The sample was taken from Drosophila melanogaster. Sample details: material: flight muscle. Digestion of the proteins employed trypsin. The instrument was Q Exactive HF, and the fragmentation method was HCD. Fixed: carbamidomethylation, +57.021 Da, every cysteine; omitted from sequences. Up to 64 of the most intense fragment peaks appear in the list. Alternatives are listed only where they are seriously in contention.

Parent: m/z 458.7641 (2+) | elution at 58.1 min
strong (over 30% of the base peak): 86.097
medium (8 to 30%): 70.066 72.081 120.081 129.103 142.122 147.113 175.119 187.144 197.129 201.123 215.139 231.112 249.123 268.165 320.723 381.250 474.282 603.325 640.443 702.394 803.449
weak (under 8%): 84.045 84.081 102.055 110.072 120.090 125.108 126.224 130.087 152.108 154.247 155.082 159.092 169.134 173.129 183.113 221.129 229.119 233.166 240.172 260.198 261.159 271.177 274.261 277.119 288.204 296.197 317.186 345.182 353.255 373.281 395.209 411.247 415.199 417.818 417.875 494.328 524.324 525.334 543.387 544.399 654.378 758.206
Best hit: LTVEWLR (90%)
PTMs: none
Molecular formula: C43H69N11O11
Calculated monoisotopic mass: 915.5178 Da
Intensity explained: 55%
Protein's organism: Drosophila melanogaster
Neutral mass: 915.514 Da
Ions assigned:
| m/z | ion |
|---|---|
| 86.097 | imm. L/I |
| 702.394 | y5 |
| 187.144 | a2 |
| 603.325 | y4 |
| 72.081 | imm. V |
| 175.119 | y1 |
| 474.282 | y3 |
| 215.139 | b2 |
| 197.129 | b2-H2O |
| 201.123 | int TV |
| 803.449 | y6 |
| 173.129 | int TV-CO |
| 229.119 | int VE |
| 159.092 | imm. W |
| 183.113 | int TV-H2O |
| 102.055 | imm. E |
| 271.177 | y2-NH3 |
| 288.204 | y2 |
| 296.197 | b3-H2O |
| 415.199 | int VEW |
| 84.045 | imm. E-H2O |